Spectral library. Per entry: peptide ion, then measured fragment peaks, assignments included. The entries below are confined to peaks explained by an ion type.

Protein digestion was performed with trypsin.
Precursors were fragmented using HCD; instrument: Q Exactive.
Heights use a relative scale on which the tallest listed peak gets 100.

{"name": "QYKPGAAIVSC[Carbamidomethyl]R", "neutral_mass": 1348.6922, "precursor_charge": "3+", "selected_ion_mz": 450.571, "productMz": [136.076,158.092,175.119,226.118,274.118,297.156,318.123,335.149,349.684,392.228,405.156,420.229,422.181,504.224,521.249,628.307,634.333,698.361,699.350,705.372,716.375,930.487], "intensity": [13,10,35,19,12,22,11,9,6,7,7,13,79,6,100,12,19,7,18,8,5,10], "assignment": ["imm Y","y1-17","y1","internal PGA","b2-18","internal PGAA","y2-17","y2","b7-18(2+)","a3","y3-17","b3","y3","y4-17","y4","b6-17","y5","b7-18","b7-17","y6","b7","y9"]}
Probability correct: 99%

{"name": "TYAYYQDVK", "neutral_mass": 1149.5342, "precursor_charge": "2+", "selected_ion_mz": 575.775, "productMz": [129.103,130.087,136.076,147.113,207.113,228.171,235.108,237.124,244.093,246.182,265.119,292.130,299.140,318.146,327.134,336.156,343.162,361.209,398.172,407.157,455.195,471.259,472.241,489.268,506.226,570.220,652.332,815.394,886.432], "intensity": [7,4,47,8,8,1,6,100,4,12,20,7,4,1,3,4,3,7,4,13,2,3,4,5,2,4,11,8,19], "assignment": ["y1-18","y1-17","imm Y","y1","internal YA-28","y2-18","internal YA","a2","internal QD","y2","b2","internal YQ","internal YY-28","b3-18","internal YY","b3","internal QDV","y3","internal YAY","internal YQD","internal YYQ","y4-18","y4-17","y4","internal YQDV","internal YYQD","y5","y6","y7"]}
Probability correct: 99%

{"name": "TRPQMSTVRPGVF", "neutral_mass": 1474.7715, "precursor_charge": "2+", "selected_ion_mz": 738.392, "productMz": [120.081,155.082,166.086,198.124,226.119,241.130,254.150,258.156,265.156,357.161,419.229,529.282,558.308,575.335,601.307,609.819,655.853,701.341,729.386,729.885,775.444,802.394,862.478,873.464,901.460,993.519,1040.525,1057.573,1121.575,1194.606,1218.635], "intensity": [13,15,5,8,28,97,19,55,5,6,24,27,7,5,7,21,7,5,6,10,6,6,21,8,10,24,29,4,12,10,100], "assignment": ["imm F","internal PG","y1","internal PQ-28","internal PQ","b2-17","internal PGV","b2","y2","internal PQM","y4","b9(2+)","y5-17","y5","y11-17(2+)","y11(2+)","b12(2+)","b6","precursor-18(2+)","precursor-17(2+)","y7","b7","y8","a8","b8","y9","b9-17","b9","y10","b11-17","y11"]}
Probability correct: 99%